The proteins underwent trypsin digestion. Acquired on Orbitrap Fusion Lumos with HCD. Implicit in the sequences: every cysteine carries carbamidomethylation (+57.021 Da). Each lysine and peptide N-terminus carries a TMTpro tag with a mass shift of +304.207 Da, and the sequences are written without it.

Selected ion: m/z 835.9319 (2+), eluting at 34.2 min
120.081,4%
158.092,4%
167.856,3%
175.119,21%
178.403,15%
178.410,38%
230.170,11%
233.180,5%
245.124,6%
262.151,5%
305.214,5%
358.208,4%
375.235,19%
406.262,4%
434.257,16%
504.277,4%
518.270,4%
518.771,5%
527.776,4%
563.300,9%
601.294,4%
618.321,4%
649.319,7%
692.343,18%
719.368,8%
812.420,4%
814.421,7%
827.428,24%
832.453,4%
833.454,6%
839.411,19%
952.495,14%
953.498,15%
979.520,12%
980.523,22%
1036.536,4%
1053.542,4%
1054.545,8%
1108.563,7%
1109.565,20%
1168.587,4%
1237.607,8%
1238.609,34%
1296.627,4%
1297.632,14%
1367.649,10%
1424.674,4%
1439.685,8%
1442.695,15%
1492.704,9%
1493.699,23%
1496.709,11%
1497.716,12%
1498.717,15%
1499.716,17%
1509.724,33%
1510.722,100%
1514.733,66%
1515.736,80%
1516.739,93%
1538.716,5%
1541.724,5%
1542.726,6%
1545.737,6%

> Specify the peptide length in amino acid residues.
11 amino acid residues.

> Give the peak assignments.
- y1+ +R, 175.119
- y2+ +S, 262.151
- y3+ +L, 375.235
- y4+ +E, 504.277
- y5+ +N, 618.321
- y6+ +T, 719.368
- y7+ +L, 832.453
- y8+ +F, 979.520
- y9+ +E, 1108.563
- y10+ +E, 1237.607
- b1+ +E, 434.257
- b2+ +E, 563.300
- b3+ +E, 692.343
- b4+ +F, 839.411
- b5+ +L, 952.495
- b6+ +T, 1053.542
- b8+ +NE, 1296.627
- y1-NH3+, 158.092
- y2-NH3+, 245.124
- y3-NH3+, 358.208
- y5-NH3+, 601.294
- a1+, 406.262
- immonium F, 120.081
- cleaved tag, 305.214
- b5+ M+1, 953.498

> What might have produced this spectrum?
EEEFLTNELSR, very high, 99%